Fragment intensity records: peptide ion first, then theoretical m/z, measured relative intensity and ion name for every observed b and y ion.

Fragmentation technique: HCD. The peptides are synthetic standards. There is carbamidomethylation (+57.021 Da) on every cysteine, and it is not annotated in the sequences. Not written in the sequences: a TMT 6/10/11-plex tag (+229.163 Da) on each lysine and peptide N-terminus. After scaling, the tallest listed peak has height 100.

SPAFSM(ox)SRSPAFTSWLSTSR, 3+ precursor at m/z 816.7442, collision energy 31
175.119, 100 y1
317.202, 100 b1
555.284, 50 b8++
749.394, 50 y6
1066.515, 100 y19++
1252.632, 100 y11

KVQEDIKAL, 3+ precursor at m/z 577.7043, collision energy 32
132.102, 3 y1
203.139, 2 y2
294.218, 20 b1++
343.752, 15 b2++
407.781, 26 b3++
472.302, 18 b4++
529.816, 100 b5++
560.397, 20 y3
572.842, 1 y8++
586.358, 19 b6++
587.428, 7 b1
673.481, 30 y4
764.987, 3 b7++
788.508, 89 y5
800.505, 1 b8++
814.555, 1 b3
917.551, 8 y6
943.598, 2 b4
1045.609, 6 y7
1058.625, 8 b5
1144.677, 4 y8
1171.709, 3 b6

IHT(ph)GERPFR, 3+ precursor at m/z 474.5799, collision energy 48
175.119, 100 y1
210.124, 8 y3++
240.660, 20 b2++
288.174, 10 y4++
322.187, 17 y2
343.254, 96 b1
352.696, 2 y5++
381.206, 9 y6++
419.240, 89 y3
424.199, 8 b5++
480.313, 15 b2
575.341, 3 y4
704.384, 1 y5
718.349, 1 b4
761.405, 2 y6

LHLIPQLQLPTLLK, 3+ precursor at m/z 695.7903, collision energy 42
240.660, 3 b2++
297.202, 10 b3++
343.254, 20 b1
353.744, 11 b4++
376.276, 48 y1
400.776, 4 y5++
402.271, 4 b5++
466.300, 19 b6++
480.313, 63 b2
489.360, 41 y2
522.842, 4 b7++
586.871, 1 b8++
593.397, 96 b3
602.444, 23 y3
643.413, 1 b9++
703.492, 18 y4
706.481, 100 b4
800.544, 63 y5
913.628, 7 y6
931.593, 6 b6
1041.687, 1 y7
1044.677, 4 b7
1154.771, 1 y8
1172.735, 2 b8

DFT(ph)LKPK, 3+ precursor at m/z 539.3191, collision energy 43
237.168, 2 y2++
345.197, 39 b1
376.276, 19 y1
415.797, 7 y3++
472.339, 18 y4++
473.328, 100 y2
492.266, 11 b2
830.586, 3 y3
943.670, 2 y4

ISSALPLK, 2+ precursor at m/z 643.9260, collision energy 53
343.254, 72 b1
376.276, 82 y1
429.287, 9 y6++
430.286, 67 b2
517.318, 100 b3
586.413, 41 y3
588.355, 57 b4
699.497, 3 y4
701.440, 9 b5

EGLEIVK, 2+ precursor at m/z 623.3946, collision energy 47
359.213, 41 b1
376.276, 52 y1
416.234, 45 b2
475.344, 35 y2
529.318, 40 b3
588.428, 19 y3
658.361, 100 b4
717.471, 10 y4
771.445, 24 b5
870.513, 7 b6
887.576, 7 y6

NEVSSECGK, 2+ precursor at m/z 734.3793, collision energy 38
344.213, 49 b1
376.276, 32 y1
433.297, 17 y2
473.256, 100 b2
572.324, 45 b3
593.328, 27 y3
659.356, 16 b4
722.370, 25 y4
746.388, 17 b5
809.402, 27 y5
875.431, 22 b6
896.435, 58 y6
995.503, 30 y7
1124.546, 18 y8

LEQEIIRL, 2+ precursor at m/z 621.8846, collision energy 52
132.102, 3 y1
288.203, 36 y2
343.254, 68 b1
401.287, 34 y3
472.297, 100 b2
514.371, 9 y4
600.355, 72 b3
643.414, 1 y5
729.398, 63 b4
771.472, 4 y6
842.482, 5 b5
900.515, 5 y7

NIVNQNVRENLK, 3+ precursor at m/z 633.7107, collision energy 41
344.213, 100 b1
376.276, 58 y1
444.777, 4 y5++
457.297, 100 b2
489.360, 26 y2
494.311, 9 y6++
551.333, 4 y7++
556.366, 73 b3
584.343, 9 b8++
603.403, 32 y3
615.362, 8 y8++
648.865, 4 b9++
670.409, 43 b4
672.383, 18 y9++
705.886, 12 b10++
721.917, 20 y10++
732.445, 38 y4
762.428, 4 b11++
778.460, 20 y11++
798.467, 26 b5
888.546, 3 y5
912.510, 27 b6
987.615, 1 y6
1011.578, 12 b7
1101.658, 3 y7
1229.716, 3 y8
1343.759, 12 y9
1442.828, 4 y10

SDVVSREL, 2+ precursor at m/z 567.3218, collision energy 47
132.102, 7 y1
261.145, 2 y2
317.202, 9 b1
417.246, 4 y3
432.229, 100 b2
437.253, 7 b6++
501.775, 3 b7++
504.278, 6 y4
531.298, 58 b3
603.346, 4 y5
630.366, 20 b4
702.414, 16 y6
717.398, 6 b5
817.441, 3 y7

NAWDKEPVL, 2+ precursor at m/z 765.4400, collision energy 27
231.170, 2 y2
328.223, 12 y3
344.213, 16 b1
415.250, 17 b2
457.266, 2 y4
537.311, 11 b5++
601.330, 9 b3
601.832, 100 b6++
650.359, 15 b7++
699.893, 90 b8++
716.357, 52 b4
814.524, 47 y5
929.551, 7 y6
1115.630, 6 y7
1186.667, 5 y8
1202.657, 8 b6